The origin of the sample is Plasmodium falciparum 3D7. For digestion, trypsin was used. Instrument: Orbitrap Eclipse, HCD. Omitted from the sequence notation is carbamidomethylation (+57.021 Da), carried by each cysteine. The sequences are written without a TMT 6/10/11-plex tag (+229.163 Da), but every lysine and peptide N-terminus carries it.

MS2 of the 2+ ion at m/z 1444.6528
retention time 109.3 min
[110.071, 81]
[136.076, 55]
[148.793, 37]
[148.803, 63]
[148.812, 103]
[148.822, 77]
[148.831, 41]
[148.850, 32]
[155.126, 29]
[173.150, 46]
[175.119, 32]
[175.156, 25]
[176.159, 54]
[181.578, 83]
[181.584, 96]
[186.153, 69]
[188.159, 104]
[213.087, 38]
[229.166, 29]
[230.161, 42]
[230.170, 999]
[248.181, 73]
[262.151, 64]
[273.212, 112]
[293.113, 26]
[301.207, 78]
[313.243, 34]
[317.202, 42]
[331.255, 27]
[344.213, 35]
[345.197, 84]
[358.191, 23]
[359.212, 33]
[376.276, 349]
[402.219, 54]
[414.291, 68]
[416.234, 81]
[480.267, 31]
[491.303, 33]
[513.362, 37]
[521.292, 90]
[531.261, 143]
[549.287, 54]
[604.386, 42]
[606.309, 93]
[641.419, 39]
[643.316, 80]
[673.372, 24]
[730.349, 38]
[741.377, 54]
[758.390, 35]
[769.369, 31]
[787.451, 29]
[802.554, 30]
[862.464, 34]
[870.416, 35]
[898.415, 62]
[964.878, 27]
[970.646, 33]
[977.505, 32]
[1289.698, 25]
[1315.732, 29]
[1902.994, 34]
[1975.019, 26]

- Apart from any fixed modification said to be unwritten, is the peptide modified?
  Modified: yes (oxidation on M14).

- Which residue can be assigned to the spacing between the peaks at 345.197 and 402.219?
  The residue mass of glycine (G) is 57.021, which matches the gap of 57.022.

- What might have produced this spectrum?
  DGFGYEYSELADSM(+15.99)TDEEIDK
Confidence: 0.99

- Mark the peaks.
  y1 at 376.276, y2 at 491.303, y3 at 604.386, y5 at 862.464, y6 at 977.505, b1 at 345.197, b2 at 402.219, b3 at 549.287, b4 at 606.309, b5 at 769.369, b6 at 898.415, a1 at 317.202, a3 at 521.292, a5 at 741.377, a6 at 870.416, Y immonium at 136.076, tag ion at 230.170

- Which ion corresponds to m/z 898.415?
  The ion observed at m/z 898.415 is b6. It represents the first 6 residues (DGFGYE), charge 1+.

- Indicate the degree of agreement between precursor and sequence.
  With a calculated m/z of 1444.6572, the error comes to -3.1 ppm.

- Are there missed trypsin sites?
  None.

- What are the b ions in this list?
  b1, b2, b3, b4, b5 and b6.